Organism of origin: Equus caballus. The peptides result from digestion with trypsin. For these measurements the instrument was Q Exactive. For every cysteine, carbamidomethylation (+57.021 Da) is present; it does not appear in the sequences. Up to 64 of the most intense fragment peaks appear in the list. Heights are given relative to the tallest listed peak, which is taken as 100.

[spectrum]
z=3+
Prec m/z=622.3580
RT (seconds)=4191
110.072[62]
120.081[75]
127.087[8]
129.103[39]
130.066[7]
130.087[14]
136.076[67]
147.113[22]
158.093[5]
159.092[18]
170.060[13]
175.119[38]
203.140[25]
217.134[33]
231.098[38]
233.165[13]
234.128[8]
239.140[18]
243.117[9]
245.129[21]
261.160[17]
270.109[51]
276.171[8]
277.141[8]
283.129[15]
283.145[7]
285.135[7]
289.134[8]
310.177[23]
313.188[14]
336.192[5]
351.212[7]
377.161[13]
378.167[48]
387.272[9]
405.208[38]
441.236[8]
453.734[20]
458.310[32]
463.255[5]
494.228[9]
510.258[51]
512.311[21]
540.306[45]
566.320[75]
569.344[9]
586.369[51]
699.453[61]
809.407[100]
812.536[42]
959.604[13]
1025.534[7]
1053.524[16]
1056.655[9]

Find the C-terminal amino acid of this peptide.
R = arginine.

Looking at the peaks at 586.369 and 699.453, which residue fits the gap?
The gap comes to 113.084. The residue that fits is leucine or isoleucine (L/I), residue mass 113.084.

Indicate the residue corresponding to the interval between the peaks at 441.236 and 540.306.
Taking the difference yields 99.070, in agreement with valine (V), residue mass 99.068.

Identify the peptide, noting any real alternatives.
{"RHFVPGDPFLLQALVR": "secure"}

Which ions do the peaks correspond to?
- immonium H, 110.072
- immonium F, 120.081
- y1-NH3, 158.093
- y1, 175.119
- internal PF-CO, 217.134
- internal FL-CO, 233.165
- internal PF, 245.129
- internal FL, 261.160
- internal PGD, 270.109
- b2-NH3, 277.141
- internal HF, 285.135
- b5-H2O^2, 310.177
- internal LQA, 313.188
- y3, 387.272
- b7^2, 405.208
- b3, 441.236
- b8^2, 453.734
- y4, 458.310
- a4, 512.311
- b4, 540.306
- y5-NH3, 569.344
- y5, 586.369
- y6, 699.453
- b7, 809.407
- y7, 812.536
- y8, 959.604
- a9, 1025.534
- b9, 1053.524
- y9, 1056.655

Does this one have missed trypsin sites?
1 left uncut: after R1.